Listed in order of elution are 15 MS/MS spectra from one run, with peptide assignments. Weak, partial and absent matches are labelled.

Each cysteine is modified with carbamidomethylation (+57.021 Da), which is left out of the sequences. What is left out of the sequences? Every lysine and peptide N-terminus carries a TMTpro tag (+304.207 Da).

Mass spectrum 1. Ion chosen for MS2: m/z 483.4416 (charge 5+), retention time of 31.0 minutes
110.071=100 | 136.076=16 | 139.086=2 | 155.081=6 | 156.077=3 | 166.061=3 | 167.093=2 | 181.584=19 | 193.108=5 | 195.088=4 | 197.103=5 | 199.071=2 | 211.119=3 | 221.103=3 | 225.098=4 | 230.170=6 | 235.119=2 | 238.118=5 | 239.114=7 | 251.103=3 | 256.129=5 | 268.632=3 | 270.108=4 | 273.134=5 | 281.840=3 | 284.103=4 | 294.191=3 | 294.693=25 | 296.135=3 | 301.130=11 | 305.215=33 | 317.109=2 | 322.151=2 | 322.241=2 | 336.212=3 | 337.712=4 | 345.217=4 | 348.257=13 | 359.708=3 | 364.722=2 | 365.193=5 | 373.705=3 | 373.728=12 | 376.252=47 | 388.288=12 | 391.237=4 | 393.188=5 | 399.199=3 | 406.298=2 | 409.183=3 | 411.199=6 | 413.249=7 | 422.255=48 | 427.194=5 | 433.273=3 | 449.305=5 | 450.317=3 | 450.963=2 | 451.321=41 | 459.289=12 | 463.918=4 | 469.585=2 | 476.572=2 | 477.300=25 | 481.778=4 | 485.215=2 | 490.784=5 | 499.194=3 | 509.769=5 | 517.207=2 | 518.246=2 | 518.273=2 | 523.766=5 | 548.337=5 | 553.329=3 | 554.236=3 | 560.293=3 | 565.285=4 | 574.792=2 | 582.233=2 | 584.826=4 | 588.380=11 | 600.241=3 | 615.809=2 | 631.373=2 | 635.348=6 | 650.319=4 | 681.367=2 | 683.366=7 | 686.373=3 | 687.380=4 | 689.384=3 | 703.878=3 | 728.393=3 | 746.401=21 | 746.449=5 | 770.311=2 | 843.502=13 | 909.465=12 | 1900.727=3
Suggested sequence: unknown

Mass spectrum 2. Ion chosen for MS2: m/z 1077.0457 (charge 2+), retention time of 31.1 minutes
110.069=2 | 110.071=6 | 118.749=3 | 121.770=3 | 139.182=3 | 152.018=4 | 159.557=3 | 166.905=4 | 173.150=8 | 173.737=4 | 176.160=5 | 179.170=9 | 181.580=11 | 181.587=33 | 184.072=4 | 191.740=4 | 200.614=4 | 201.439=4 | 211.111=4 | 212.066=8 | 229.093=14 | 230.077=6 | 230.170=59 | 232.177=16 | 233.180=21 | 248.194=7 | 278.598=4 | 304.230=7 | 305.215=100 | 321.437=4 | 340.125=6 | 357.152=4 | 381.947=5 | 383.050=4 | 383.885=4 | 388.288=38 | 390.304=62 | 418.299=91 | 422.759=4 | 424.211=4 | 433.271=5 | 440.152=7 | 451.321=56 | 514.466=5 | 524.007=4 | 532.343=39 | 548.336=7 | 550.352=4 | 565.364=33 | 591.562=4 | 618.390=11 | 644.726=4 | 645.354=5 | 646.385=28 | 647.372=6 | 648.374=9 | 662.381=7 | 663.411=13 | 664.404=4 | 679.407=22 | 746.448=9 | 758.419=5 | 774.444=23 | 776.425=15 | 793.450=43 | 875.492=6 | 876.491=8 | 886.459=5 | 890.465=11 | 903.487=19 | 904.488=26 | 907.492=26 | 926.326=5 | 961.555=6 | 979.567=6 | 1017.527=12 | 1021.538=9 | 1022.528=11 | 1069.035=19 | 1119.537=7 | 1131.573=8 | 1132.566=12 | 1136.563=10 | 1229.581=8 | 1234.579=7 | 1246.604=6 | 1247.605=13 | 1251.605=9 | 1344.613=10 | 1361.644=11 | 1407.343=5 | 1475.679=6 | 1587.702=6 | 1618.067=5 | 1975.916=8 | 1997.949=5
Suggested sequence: INNQENNNNNNNK picked at isotope +1 (0.90)
Ions assigned: 305.22 = whole tag | 418.30 = b1 | 390.30 = a1 | 451.32 = y1 | 793.45 = y4 | 532.34 = b2 | 565.36 = y2 | 646.39 = b3 | 904.49 = b5 iso1 | 907.49 = y5 | 774.44 = b4 | 679.41 = y3 | 903.49 = b5 | 776.43 = y4-NH3 | 229.09 = internal-NN | 1017.53 = b6 | 1361.64 = y9-NH3 | 890.47 = y5-NH3 | 618.39 = a3 | 1021.54 = y6 | 746.45 = a4 | 1131.57 = b7 | 876.49 = a5 iso1 | 662.38 = y3-NH3 | 548.34 = y2-NH3 | 875.49 = a5 | 886.46 = b5-NH3 | 357.15 = internal-NNQ

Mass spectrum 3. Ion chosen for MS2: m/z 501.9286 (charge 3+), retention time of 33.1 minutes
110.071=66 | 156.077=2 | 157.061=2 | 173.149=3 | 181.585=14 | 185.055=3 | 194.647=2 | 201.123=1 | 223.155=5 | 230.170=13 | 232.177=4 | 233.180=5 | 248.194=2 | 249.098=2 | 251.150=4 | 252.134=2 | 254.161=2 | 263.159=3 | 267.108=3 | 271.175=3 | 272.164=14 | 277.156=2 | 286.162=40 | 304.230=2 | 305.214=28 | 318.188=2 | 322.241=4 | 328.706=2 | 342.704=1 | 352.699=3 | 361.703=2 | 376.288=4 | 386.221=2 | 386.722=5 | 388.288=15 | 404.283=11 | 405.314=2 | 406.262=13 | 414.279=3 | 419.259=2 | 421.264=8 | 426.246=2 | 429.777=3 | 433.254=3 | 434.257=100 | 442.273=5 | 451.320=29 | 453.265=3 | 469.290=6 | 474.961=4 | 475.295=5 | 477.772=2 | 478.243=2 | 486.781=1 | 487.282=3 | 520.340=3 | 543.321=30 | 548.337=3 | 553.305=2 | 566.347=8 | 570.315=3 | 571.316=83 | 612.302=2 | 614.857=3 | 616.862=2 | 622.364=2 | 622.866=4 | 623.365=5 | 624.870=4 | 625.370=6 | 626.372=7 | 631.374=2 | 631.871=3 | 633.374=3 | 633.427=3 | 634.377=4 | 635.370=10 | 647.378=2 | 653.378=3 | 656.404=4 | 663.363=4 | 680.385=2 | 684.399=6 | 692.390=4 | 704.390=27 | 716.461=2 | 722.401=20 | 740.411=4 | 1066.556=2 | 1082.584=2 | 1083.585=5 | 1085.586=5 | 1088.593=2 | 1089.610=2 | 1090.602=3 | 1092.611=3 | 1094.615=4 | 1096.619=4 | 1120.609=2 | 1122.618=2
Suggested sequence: EHISS(ph)DK (0.75) or EHIS(ph)SDK (0.10) or something unlisted (0.15)
The site of the modification is ambiguous.
Ions assigned, taking the likeliest candidate: 434.26 = b1 | 571.32 = b2 | 110.07 = imm(H) | 286.16 = b2++ | 543.32 = a2 | 451.32 = y1 | 305.21 = whole tag | 722.40 = y4-H3PO4 | 406.26 = a1 | 635.37 = y3-H3PO4 | 566.35 = y2 | 684.40 = b3 | 223.16 = internal-HI-CO | 251.15 = internal-HI | 656.40 = a3 | 548.34 = y2-H2O | 386.22 = b4++ | 361.70 = y4-H3PO4++ | 478.24 = b6-H3PO4++ | 553.31 = b2-H2O | 277.16 = b2-H2O++ | 318.19 = y3-H3PO4++ | 342.70 = b3++ | 201.12 = internal-IS

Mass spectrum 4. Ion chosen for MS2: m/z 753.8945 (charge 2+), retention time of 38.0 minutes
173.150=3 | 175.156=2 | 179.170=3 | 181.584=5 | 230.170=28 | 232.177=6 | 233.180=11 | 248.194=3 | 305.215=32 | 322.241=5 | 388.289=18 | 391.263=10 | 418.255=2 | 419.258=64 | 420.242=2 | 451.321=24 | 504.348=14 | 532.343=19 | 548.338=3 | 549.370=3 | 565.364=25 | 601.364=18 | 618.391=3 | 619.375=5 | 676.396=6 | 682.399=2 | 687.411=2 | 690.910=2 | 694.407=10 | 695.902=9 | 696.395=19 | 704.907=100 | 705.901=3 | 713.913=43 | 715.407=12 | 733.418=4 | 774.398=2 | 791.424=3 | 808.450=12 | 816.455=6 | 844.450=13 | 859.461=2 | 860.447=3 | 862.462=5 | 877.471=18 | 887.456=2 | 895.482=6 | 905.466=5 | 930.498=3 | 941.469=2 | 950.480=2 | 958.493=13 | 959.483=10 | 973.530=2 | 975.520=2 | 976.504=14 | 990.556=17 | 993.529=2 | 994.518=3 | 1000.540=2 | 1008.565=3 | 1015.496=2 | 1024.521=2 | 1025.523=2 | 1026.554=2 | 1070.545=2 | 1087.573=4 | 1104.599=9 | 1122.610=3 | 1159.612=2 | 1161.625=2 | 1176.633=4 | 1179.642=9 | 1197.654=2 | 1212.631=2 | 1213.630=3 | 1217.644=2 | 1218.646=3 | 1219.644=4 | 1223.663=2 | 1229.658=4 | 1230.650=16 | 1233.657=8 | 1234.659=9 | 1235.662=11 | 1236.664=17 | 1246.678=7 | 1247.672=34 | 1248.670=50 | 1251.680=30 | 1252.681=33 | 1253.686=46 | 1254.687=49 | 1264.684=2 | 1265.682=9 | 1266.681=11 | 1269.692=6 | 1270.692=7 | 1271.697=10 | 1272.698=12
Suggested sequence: NIS(ph)NENK (0.95)
Ions assigned: 704.91 = precursor-H3PO4++ | 419.26 = b1 | 305.22 = whole tag | 565.36 = y2 | 451.32 = y1 | 532.34 = b2 | 601.36 = b3-H3PO4 | 877.47 = y5-H3PO4 | 990.56 = y6-H3PO4 | 504.35 = a2 | 958.49 = b6-H3PO4 | 844.45 = b5-H3PO4 | 808.45 = y4 | 715.41 = b4-H3PO4 | 694.41 = y3 | 391.26 = a1 | 676.40 = y3-H2O | 548.34 = y2-NH3 | 791.42 = y4-NH3

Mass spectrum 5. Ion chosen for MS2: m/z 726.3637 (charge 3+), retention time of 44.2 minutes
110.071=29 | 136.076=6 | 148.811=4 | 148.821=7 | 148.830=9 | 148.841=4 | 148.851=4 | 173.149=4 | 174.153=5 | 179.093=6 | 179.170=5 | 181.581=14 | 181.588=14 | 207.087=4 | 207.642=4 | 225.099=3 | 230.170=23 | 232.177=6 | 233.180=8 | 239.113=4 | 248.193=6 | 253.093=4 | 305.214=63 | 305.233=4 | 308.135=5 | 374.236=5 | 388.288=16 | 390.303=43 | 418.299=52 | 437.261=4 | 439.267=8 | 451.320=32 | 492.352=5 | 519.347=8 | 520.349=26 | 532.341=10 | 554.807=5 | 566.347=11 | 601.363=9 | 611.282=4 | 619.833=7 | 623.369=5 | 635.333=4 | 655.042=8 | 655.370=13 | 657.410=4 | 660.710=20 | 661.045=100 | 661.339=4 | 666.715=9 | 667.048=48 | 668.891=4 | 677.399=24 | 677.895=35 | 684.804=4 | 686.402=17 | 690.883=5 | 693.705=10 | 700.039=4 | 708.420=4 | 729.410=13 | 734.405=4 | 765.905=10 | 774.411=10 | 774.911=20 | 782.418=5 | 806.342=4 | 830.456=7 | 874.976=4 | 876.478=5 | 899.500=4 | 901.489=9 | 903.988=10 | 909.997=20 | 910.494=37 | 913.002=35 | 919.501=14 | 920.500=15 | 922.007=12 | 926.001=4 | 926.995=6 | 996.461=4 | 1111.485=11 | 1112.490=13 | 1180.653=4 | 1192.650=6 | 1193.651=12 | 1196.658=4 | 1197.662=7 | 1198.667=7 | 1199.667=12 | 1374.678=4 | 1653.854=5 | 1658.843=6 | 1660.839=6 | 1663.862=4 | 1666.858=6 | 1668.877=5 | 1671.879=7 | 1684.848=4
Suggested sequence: no reliable match

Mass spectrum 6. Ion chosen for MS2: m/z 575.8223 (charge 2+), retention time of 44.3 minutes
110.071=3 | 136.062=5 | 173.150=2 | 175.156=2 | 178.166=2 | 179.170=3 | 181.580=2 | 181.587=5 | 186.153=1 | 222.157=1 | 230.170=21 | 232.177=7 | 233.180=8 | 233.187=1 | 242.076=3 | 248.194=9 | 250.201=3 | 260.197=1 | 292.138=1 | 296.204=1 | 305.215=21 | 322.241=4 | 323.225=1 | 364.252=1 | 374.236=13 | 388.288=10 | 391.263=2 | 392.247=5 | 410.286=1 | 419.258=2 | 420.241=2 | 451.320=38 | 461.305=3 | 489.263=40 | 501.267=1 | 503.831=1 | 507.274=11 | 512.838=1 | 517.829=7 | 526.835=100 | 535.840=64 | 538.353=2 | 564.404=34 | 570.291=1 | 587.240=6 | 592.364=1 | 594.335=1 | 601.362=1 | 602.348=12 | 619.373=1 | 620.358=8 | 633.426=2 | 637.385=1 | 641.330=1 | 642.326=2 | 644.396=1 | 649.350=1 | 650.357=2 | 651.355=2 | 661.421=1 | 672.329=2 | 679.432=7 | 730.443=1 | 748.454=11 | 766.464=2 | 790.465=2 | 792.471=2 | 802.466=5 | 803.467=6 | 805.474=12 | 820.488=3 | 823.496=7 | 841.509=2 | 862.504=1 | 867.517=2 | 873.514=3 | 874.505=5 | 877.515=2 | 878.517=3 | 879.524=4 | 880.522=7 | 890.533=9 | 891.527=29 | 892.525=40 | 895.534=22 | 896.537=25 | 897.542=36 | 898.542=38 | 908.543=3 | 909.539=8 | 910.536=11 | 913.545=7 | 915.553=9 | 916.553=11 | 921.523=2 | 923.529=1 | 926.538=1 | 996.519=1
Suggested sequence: unassigned

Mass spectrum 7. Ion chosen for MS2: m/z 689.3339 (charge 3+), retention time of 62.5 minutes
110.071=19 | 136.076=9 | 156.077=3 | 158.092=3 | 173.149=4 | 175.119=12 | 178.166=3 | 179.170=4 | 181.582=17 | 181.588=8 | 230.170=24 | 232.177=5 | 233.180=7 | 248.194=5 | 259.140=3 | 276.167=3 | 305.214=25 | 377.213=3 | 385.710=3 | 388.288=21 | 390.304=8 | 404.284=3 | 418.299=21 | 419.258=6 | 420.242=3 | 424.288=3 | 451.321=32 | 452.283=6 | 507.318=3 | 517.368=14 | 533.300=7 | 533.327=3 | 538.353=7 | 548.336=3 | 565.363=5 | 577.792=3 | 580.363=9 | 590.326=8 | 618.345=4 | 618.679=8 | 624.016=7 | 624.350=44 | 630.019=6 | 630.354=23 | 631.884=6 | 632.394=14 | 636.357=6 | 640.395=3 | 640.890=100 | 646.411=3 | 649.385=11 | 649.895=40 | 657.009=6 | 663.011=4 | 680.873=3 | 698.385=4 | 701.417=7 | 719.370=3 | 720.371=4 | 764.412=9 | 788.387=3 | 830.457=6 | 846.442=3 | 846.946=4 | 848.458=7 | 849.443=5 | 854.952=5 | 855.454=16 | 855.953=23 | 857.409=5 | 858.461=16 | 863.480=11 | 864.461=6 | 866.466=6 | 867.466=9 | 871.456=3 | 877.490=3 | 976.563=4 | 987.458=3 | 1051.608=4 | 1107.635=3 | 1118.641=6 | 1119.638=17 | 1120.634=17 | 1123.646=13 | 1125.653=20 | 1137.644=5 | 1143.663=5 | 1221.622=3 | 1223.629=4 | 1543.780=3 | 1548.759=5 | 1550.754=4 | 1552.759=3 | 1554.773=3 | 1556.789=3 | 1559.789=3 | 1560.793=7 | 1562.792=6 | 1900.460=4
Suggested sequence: FKES(ph)S(ph)ENVTTR (0.90)
Ions assigned: 305.21 = whole tag | 175.12 = y1 | 590.33 = y5 | 452.28 = b1 | 507.32 = b3++ | 276.17 = y2 | 719.37 = y6 | 377.21 = y3 | 158.09 = y1-NH3 | 788.39 = y7-H3PO4 | 424.29 = a1 | 259.14 = y2-NH3

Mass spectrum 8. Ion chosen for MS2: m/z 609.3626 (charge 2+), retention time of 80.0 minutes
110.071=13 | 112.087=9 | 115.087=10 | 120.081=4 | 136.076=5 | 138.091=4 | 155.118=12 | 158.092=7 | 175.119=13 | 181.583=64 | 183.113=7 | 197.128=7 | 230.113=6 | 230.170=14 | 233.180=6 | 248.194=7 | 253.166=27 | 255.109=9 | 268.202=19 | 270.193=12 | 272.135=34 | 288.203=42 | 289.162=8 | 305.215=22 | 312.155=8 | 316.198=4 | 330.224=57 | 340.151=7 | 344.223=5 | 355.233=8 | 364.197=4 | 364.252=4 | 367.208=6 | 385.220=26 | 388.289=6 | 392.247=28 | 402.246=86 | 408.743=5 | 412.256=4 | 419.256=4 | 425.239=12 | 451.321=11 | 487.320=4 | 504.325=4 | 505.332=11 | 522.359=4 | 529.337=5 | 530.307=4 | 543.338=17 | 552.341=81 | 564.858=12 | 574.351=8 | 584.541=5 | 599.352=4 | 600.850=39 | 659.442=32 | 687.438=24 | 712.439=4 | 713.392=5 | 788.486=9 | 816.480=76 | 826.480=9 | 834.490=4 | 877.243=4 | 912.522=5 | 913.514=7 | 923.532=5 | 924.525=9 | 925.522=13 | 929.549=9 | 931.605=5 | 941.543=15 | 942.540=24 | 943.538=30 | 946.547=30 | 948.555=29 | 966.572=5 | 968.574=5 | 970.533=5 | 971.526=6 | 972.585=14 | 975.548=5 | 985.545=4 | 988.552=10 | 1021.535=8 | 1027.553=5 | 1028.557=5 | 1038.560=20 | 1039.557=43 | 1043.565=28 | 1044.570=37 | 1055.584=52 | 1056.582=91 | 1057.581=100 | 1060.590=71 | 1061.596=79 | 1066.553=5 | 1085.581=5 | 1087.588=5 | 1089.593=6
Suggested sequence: SLYYVLR (0.35) or something unlisted (0.65)
Ions assigned: 288.20 = y2 | 600.85 = precursor-NH3++ | 392.25 = b1 | 305.22 = whole tag | 175.12 = y1 | 270.19 = y2-H2O | 505.33 = b2 | 112.09 = imm(R-NH3) | 826.48 = y6 | 158.09 = y1-NH3 | 713.39 = y5 | 136.08 = imm(Y) | 912.52 = b5-H2O | 487.32 = b2-H2O | 364.25 = a1

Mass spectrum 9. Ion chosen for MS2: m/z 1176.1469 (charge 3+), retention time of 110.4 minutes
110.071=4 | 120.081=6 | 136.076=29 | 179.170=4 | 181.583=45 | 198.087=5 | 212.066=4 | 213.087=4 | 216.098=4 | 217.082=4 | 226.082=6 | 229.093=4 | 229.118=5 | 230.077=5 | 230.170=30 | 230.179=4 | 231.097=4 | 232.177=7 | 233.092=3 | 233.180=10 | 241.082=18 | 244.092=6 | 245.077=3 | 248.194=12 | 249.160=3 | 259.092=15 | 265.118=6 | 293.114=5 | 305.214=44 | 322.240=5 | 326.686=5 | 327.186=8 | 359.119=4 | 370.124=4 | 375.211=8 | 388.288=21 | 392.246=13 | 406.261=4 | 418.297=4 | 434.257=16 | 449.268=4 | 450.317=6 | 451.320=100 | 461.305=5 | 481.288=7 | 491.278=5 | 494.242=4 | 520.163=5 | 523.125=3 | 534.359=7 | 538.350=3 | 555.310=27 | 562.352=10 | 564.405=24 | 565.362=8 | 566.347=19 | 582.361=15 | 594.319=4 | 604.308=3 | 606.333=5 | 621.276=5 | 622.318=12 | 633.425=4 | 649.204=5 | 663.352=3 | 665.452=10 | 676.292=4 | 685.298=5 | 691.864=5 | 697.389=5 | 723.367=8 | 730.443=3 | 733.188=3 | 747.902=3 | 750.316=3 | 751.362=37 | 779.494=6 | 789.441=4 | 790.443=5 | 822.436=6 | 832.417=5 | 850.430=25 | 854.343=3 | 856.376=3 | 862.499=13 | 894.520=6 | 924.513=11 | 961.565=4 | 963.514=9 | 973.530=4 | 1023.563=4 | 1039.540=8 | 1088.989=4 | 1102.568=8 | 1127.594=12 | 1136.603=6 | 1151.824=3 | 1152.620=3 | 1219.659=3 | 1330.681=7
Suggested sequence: unidentified

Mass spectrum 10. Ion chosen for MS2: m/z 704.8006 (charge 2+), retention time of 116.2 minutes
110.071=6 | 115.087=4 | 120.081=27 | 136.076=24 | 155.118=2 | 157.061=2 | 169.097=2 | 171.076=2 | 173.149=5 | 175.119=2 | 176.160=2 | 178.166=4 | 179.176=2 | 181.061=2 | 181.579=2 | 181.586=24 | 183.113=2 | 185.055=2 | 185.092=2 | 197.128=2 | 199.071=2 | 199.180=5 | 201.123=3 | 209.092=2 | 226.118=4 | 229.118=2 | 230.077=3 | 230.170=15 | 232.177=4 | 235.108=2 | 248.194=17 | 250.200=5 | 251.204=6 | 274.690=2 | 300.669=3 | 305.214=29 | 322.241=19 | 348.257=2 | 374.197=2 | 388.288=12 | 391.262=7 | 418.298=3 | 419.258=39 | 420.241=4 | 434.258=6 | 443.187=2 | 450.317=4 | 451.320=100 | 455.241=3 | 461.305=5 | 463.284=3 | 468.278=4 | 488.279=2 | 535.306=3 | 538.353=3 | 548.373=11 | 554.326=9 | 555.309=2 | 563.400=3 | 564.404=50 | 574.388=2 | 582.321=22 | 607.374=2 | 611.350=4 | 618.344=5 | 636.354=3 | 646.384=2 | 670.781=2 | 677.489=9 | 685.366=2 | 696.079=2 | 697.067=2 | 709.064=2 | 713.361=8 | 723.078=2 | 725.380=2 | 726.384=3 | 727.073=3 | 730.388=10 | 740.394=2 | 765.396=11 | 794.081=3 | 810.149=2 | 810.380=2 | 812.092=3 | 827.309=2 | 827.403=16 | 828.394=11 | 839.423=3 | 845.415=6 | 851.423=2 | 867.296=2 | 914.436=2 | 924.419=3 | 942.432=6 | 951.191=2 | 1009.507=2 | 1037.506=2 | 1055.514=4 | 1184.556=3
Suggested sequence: no reliable match

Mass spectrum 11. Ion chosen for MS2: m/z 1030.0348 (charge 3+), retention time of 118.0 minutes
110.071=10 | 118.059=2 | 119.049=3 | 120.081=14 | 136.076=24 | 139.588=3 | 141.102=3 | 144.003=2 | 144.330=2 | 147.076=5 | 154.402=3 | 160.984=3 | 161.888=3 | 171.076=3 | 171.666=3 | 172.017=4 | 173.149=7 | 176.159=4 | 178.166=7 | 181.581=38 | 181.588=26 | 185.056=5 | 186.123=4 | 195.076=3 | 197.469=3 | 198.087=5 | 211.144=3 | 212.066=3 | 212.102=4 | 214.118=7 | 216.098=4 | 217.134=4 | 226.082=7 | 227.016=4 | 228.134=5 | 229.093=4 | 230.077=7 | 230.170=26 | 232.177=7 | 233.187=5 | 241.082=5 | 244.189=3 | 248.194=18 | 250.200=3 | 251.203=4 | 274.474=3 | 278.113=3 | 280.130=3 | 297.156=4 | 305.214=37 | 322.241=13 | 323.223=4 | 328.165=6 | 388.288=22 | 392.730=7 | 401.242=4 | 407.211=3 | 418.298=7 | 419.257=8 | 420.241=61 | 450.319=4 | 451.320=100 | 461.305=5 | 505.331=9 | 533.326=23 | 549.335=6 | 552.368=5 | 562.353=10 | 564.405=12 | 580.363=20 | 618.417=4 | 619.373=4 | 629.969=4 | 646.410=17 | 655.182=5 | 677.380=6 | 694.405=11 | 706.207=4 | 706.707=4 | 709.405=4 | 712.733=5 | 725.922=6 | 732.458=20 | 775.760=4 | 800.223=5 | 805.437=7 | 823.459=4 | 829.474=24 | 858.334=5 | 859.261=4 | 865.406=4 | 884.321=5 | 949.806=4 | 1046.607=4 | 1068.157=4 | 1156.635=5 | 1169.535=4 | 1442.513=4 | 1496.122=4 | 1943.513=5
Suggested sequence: no reliable match

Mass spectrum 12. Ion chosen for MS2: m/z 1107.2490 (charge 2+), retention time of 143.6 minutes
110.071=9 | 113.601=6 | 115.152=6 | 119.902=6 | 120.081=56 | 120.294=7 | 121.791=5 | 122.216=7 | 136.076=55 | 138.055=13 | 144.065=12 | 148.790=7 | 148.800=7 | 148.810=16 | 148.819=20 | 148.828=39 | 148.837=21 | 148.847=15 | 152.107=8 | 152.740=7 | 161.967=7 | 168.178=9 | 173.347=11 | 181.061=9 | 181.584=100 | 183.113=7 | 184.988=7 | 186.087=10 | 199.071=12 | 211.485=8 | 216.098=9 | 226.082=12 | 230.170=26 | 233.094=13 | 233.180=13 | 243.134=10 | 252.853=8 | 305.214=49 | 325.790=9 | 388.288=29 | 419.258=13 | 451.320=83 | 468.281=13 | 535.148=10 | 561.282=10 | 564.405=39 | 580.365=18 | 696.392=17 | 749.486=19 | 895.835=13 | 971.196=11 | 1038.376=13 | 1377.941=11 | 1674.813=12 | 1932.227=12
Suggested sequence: unidentified

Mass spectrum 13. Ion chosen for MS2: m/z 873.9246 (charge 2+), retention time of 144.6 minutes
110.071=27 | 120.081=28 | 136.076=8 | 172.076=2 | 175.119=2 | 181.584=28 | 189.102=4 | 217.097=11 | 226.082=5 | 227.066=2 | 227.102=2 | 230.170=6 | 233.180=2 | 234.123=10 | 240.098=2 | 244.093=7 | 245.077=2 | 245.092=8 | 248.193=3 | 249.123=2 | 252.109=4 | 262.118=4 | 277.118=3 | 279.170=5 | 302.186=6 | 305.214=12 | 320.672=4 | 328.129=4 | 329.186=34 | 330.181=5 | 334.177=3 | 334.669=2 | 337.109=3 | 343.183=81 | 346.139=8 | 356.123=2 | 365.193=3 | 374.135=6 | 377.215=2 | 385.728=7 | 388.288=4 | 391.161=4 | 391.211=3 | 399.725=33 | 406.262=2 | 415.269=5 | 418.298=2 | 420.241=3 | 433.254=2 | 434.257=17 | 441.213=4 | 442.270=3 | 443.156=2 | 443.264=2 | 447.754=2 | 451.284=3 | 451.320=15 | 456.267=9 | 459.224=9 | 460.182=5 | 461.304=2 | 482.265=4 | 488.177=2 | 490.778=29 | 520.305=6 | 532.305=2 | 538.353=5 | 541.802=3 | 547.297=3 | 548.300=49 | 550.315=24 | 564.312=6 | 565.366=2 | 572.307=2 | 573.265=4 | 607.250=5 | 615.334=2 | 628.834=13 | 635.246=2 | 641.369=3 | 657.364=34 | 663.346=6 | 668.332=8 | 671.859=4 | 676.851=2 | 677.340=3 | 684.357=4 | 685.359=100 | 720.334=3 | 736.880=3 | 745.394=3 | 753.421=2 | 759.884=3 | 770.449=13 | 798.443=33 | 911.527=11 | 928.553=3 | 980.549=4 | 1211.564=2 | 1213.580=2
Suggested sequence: ENHIIS(ph)FENFI (0.95)
Ions assigned: 685.36 = b3 | 548.30 = b2 | 657.36 = a3 | 798.44 = b4 | 490.78 = b6-H3PO4++ | 120.08 = imm(F) | 110.07 = imm(H) | 434.26 = b1 | 770.45 = a4 | 628.83 = b8-H3PO4++ | 305.21 = whole tag | 911.53 = b5 | 234.12 = internal-NF-CO | 456.27 = b5++ | 668.33 = b3-NH3 | 244.09 = internal-EN | 564.31 = b7-H3PO4++ | 520.31 = a2 | 279.17 = y2 | 226.08 = internal-EN-H2O | 252.11 = internal-NH | 262.12 = internal-NF | 391.16 = internal-FEN | 980.55 = b6-H3PO4 | 365.19 = internal-NHI | 277.12 = internal-FE | 249.12 = internal-FE-CO | 406.26 = a1 | 447.75 = b5-NH3++

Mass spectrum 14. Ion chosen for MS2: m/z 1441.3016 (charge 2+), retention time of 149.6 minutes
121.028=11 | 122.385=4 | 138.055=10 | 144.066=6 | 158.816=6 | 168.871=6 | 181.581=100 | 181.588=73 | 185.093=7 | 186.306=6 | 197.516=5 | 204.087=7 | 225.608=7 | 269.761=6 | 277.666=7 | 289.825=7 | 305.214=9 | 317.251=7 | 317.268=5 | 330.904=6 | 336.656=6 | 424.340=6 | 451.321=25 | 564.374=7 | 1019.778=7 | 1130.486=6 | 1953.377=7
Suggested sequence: unknown

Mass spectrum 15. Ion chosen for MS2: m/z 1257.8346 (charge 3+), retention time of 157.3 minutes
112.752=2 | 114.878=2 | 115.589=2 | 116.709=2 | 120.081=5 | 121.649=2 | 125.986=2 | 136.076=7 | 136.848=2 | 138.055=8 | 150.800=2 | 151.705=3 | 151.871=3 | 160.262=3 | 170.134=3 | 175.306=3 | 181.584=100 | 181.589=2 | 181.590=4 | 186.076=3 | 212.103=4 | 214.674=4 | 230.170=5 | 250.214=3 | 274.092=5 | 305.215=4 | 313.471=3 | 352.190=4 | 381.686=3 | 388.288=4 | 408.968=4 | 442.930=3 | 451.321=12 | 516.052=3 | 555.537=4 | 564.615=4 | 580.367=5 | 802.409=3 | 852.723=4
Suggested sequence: no peptide assigned

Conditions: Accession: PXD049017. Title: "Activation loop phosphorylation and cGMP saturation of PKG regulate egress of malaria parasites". Sample from Plasmodium falciparum 3D7. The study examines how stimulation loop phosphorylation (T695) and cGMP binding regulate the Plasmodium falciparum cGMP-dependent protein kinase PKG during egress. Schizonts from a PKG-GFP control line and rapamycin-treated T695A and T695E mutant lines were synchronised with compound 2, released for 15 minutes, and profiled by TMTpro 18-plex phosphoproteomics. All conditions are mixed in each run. The sample: strain: 3D7; material: schizonts; treatment: compound 2 for 2 h then washout for 15 min; extract: phosphopeptides (SMOAC TiO2 and Fe-NTA), high pH reversed-phase fraction; tmt mix: PKG-GFP control, pkg T695A and pkg T695E lines (rapamycin treated), 3 biological x 2 technical replicates; fraction: 4. Digest: trypsin. Setup: Orbitrap Eclipse, HCD.